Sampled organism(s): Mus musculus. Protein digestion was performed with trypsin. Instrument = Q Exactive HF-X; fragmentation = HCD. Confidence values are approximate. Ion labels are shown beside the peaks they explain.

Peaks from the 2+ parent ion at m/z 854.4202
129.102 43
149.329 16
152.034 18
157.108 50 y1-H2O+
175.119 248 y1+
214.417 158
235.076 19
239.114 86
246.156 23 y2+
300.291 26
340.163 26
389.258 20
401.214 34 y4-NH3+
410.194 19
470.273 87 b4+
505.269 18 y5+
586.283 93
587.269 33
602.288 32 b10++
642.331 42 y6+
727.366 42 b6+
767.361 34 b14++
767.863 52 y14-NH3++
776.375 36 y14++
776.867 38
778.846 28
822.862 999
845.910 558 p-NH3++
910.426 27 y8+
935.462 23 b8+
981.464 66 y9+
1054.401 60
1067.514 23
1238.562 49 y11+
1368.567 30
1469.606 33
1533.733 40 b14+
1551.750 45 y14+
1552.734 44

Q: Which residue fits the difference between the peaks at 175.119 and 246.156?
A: Gap of 71.037 observed, consistent with residue mass 71.037 for alanine (A).

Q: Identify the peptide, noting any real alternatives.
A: RALEQEAHMHSTAAR
Match confidence: 99%

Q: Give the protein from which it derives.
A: Nuclear receptor co-repressor 1 (Ncor1, Q3UV08), residues 622 to 636.

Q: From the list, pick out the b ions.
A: b4, b6, b8, b10 and b14.